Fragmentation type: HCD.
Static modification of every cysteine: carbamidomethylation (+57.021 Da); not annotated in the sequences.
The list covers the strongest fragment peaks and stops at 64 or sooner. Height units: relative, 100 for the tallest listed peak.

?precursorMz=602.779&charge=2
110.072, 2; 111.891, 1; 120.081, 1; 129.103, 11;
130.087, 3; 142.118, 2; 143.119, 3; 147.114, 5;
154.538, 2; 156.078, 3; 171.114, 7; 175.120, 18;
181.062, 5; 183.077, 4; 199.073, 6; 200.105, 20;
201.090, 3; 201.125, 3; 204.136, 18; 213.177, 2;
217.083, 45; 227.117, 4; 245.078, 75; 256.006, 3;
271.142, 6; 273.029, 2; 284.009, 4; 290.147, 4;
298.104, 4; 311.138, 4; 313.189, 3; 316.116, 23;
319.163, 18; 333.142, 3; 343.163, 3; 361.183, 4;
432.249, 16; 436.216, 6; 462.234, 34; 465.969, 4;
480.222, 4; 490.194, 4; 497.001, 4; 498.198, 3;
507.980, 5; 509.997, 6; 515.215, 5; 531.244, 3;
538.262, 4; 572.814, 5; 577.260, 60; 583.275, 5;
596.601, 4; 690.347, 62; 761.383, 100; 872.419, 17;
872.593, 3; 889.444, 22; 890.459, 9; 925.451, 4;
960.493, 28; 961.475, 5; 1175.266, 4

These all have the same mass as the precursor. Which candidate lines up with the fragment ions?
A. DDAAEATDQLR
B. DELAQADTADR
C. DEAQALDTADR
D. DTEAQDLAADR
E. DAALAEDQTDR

C, peptide DEAQALDTADR.

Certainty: 0.99
Fragment assignments: y1 = 175.120 | y2 = 290.147 | y3 = 361.183 | y4 = 462.234 | y5 = 577.260 | y6 = 690.347 | y7 = 761.383 | y8 = 889.444 | b2 = 245.078 | b3 = 316.116 | b5 = 515.215 | y8-NH3 = 872.419 | y8-H2O 2+ = 436.216 | b3-H2O = 298.104 | a2 = 217.083 | internal-EA-H2O = 183.077 | internal-AQ = 200.105 | internal-EA = 201.090 | internal-AQA = 271.142 | internal-QAL = 313.189